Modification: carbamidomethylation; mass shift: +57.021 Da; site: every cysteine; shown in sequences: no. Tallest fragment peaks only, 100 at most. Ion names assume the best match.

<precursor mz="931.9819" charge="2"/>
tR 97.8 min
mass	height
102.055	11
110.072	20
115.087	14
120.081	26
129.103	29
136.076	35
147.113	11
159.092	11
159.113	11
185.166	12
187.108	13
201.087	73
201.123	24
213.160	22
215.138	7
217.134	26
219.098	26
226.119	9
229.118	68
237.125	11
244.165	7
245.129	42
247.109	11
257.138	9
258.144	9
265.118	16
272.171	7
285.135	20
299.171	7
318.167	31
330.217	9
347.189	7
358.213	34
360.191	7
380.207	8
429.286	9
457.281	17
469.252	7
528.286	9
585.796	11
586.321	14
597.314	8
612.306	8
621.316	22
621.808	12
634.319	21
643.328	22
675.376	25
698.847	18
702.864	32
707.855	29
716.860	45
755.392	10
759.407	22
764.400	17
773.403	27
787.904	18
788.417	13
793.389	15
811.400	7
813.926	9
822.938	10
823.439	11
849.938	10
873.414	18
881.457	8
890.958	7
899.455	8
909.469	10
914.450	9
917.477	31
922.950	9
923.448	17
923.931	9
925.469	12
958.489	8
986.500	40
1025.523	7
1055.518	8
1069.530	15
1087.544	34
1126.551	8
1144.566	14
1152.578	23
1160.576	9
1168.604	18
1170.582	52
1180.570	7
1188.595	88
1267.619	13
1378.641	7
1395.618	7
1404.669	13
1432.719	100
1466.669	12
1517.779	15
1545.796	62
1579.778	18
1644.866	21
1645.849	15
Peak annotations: 219.098 is y2; 318.167 is y3; 675.376 is y6; 265.118 is b2; 873.414 is b8; 986.500 is b9; 1087.544 is b10; 1188.595 is b11; 643.328 is b12++; 1432.719 is b13; 716.860 is b13++; 1545.796 is b14; 773.403 is b14++; 1644.866 is b15; 822.938 is b15++; 201.087 is y2-H2O; 247.109 is b2-H2O; 360.191 is b3-H2O; 1069.530 is b10-H2O; 1170.582 is b11-H2O; 585.796 is b11-H2O++; 634.319 is b12-H2O++; 707.855 is b13-H2O++; 764.400 is b14-H2O++; 813.926 is b15-H2O++; 237.125 is a2; 159.113 is int(SV-CO); 185.166 is int(IV-CO); 187.108 is int(SV); 201.123 is int(VE-CO); 213.160 is int(IV); 215.138 is int(TI); 217.134 is int(PF-CO); 229.118 is int(VE); 245.129 is int(PF); 258.144 is int(IGS); 358.213 is int(PFI); 457.281 is int(PFIV); 586.321 is int(PFIVE); 102.055 is immonium E; 110.072 is immonium H; 120.081 is immonium F; 136.076 is immonium Y; 823.439 is b15++ isotope
Putative IDs:
  YTIGSVDHITTPFIVEA (confidence 99%)
Calculated mass: 1861.9462 Da; Explained intensity: 64%; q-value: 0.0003; Termini: one end was not made by the enzyme; Stretches of unproven order: Y1-T2, I3-H8, E16-A17

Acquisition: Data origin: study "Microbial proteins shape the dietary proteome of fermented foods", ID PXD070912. Bead-beating lysis in 5% SDS, S-Trap digestion with trypsin, 1 µg peptides on 75 cm PepMap C18 nanoLC, 140 min gradient, Orbitrap Exploris 480 DDA top-15. Sample details: material: tempeh; extract: SDS lysate, S-Trap tryptic peptides. The protease used was trypsin. Spectra from Orbitrap Exploris 480, fragmentation method HCD.